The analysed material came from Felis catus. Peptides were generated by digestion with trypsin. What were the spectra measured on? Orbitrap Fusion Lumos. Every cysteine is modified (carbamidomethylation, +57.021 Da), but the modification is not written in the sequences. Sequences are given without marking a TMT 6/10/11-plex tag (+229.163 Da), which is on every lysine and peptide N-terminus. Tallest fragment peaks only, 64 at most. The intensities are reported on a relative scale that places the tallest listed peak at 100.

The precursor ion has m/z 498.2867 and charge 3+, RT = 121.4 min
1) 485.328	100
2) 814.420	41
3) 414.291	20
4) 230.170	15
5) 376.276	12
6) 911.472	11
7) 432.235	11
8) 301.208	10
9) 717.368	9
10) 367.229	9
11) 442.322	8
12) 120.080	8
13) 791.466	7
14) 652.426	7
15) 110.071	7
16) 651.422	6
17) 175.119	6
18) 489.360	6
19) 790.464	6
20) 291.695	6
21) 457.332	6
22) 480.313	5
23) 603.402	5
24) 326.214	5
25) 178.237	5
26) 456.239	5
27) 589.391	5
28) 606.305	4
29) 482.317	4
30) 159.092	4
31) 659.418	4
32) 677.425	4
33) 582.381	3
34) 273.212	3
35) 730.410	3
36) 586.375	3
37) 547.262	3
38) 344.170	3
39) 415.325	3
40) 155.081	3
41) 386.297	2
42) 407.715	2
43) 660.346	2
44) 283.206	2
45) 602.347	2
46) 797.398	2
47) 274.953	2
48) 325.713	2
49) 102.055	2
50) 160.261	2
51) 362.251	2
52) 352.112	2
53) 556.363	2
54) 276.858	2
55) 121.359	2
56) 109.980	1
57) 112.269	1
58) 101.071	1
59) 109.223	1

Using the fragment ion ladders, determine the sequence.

Precursor m/z 498.2867 at 3+ works out to 1491.838 Da neutral mass.

The y ions, taken from the C-terminus, build up from water plus a proton (19.018):
y1 175.119: +156.101 = R
y3 432.235: +257.116 = a mass that would fit A + W, or E + Q
y4 547.262: +115.027 = D
y5 660.346: +113.084 = L/I
y6 717.368: +57.022 = G
y7 814.420: +97.052 = P
y8 911.472: +97.052 = P
Between the last y ion and the whole peptide (MH+): 581.37 = an unread stretch

From a start of one proton (1.007), the b ions read from the N-terminal end:
b1 301.208: +300.201 = A with the terminal +229.16
b2 414.291: +113.083 = L/I
b3 485.328: +71.037 = A
b4 582.381: +97.053 = P

Reading, N- to C-terminus: ALAPPPGLD{257.116}R (unresolved stretches are given as masses). Mass does not tell L from I, so L stands for either.

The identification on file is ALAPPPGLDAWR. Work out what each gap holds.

- AW: calculated 257.116, observed 257.116
Total: 1491.840 Da calculated, 1491.838 Da from the precursor.

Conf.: 0.99
Marked peaks: 175.119 is y1 | 432.235 is y3 | 547.262 is y4 | 660.346 is y5 | 717.368 is y6 | 814.420 is y7 | 407.715 is y7^2+ | 911.472 is y8 | 456.239 is y8^2+ | 301.208 is b1 | 414.291 is b2 | 485.328 is b3 | 582.381 is b4 | 344.170 is y2-NH3 | 797.398 is y7-NH3 | 273.212 is a1 | 386.297 is a2 | 457.332 is a3 | 155.081 is internal PG | 159.092 is imm. W | 230.170 is whole tag